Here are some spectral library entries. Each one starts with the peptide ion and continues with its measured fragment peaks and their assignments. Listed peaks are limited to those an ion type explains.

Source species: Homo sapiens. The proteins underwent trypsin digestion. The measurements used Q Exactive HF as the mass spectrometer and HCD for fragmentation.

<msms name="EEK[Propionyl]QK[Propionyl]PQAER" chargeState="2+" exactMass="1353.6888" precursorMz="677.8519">
<mz_values>102.055 158.092 175.119 226.117 231.097 241.080 296.160 297.156 304.161 313.187 314.171 375.199 415.219 424.218 425.204 442.230 443.216 447.746 486.233 497.310 503.261 548.809 553.263 582.300 583.289 600.311 737.387 755.394 784.432 894.484 895.467 912.492 1096.617</mz_values>
<intensity_values>16 13 144 15 38 16 41 15 57 135 21 85 22 22 293 60 81 17 13 41 35 51 94 13 30 999 57 21 300 18 72 241 62</intensity_values>
<ann>"a1" "y1-NH3" "y1" "PQ internal" "a2" "b2-H2O" "EK[Propionyl]-H2O internal" "PQA internal" "y2" "K[Propionyl]Q internal" "EK[Propionyl] internal" "y3" "a3" "EK[Propionyl]Q-H2O internal" "b3-H2O" "EK[Propionyl]Q internal" "b3" "y7-H2O^2" "y4-NH3" "K[Propionyl]QK[Propionyl] internal" "y4" "y8^2" "b4-H2O" "y5-H2O" "y5-NH3" "y5" "b5-H2O" "b5" "y6" "y7-H2O" "y7-NH3" "y7" "y8"</ann>
</msms>
Probability: 90%

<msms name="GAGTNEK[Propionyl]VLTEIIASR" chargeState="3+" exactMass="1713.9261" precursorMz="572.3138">
<mz_values>129.066 157.134 159.077 175.119 185.129 186.089 197.129 199.181 203.103 215.139 227.176 231.098 243.134 245.125 262.151 296.161 314.172 316.163 333.188 344.182 428.213 446.273 505.274 530.223 559.357 670.385 688.399 696.333 714.346 771.441 789.448 795.405 796.389 813.411 902.531 983.597 1001.598 1009.528 1138.570 1139.580 1156.582</mz_values>
<intensity_values>72 95 53 246 99 48 113 72 92 90 51 146 66 92 181 68 58 68 636 85 122 999 66 85 796 78 606 126 144 58 816 138 146 239 297 109 97 76 58 61 60</intensity_values>
<ann>"b2" "IA-CO internal" "GT internal" "y1" "IA internal" "b3" "LT-H2O internal" "II-CO internal" "TE-CO internal" "LT internal" "II internal" "TE internal" "EI internal" "y2-NH3" "y2" "EK[Propionyl]-H2O internal" "EK[Propionyl] internal" "y3-NH3" "y3" "LTE internal" "NEK[Propionyl] internal" "y4" "b10-H2O^2" "b6" "y5" "y6-H2O" "y6" "b7-H2O" "b7" "y7-H2O" "y7" "b8-H2O" "b8-NH3" "b8" "y8" "y9-H2O" "y9" "b10-H2O" "b11-H2O" "b11-H2O M+1" "b11"</ann>
</msms>
Probability: 90%

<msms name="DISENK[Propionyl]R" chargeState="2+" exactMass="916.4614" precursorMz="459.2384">
<mz_values>84.045 86.097 88.040 102.055 112.087 158.093 175.120 189.087 201.124 217.083 229.119 316.151 345.183 359.242 456.258 473.284 584.317 602.329 671.347 689.359</mz_values>
<intensity_values>12 149 35 13 12 18 107 33 999 27 106 11 18 18 21 137 14 97 31 706</intensity_values>
<ann>"Imm-E-H2O" "Imm-L/I" "a1" "Imm-E" "Imm-R-NH3" "y1-NH3" "y1" "SE-CO internal" "a2" "SE internal" "b2" "b3" "y5^2" "y2" "y3-NH3" "y3" "y4-H2O" "y4" "y5-H2O" "y5"</ann>
</msms>
Probability: 90%